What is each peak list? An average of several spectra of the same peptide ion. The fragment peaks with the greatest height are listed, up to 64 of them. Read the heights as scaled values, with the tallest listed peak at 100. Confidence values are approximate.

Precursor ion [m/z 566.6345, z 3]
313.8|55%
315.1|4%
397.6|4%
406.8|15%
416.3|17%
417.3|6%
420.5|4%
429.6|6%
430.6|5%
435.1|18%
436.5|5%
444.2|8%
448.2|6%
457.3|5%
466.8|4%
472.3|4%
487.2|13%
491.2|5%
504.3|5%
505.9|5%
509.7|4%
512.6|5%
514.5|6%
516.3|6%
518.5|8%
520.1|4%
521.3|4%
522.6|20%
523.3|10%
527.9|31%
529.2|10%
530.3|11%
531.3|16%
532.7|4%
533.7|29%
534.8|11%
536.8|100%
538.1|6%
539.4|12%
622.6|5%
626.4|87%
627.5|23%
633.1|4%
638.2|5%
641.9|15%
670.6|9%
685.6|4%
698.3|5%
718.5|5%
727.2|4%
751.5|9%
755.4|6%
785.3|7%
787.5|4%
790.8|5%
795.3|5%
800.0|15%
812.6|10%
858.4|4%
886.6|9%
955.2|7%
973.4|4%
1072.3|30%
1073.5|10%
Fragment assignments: 313.8 -> y5²⁺; 406.8 -> y7²⁺; 416.3 -> y3; 417.3 -> y3 iso1; 444.2 -> b8²⁺; 457.3 -> y8²⁺; 472.3 -> b9²⁺; 527.9 -> b10-H2O²⁺ or y14-H2O³⁺; 529.2 -> y4; 533.7 -> y14³⁺; 536.8 -> b10²⁺; 626.4 -> y5; 627.5 -> y5 iso1; 641.9 -> b12²⁺; 751.5 -> y13²⁺; 755.4 -> y6; 785.3 -> b7; 800.0 -> y14²⁺; 812.6 -> y7; 886.6 -> b8; 1072.3 -> b10; 1073.5 -> b10 iso1
Best match: VPMKDDVTGEPLIQR
Chance of being right: 99%
Modifications: none; Chemical formula: C73H124N20O24S; Calculated monoisotopic mass: 1696.8818 Da; Intensity explained: 64%; Protein match: Adenylate kinase (adk1, P33075); Position in protein: 150-164

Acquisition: Derived from Schizosaccharomyces pombe. Peptides were fragmented with CID. MS2 resolution: low (0.5 m/z tolerance).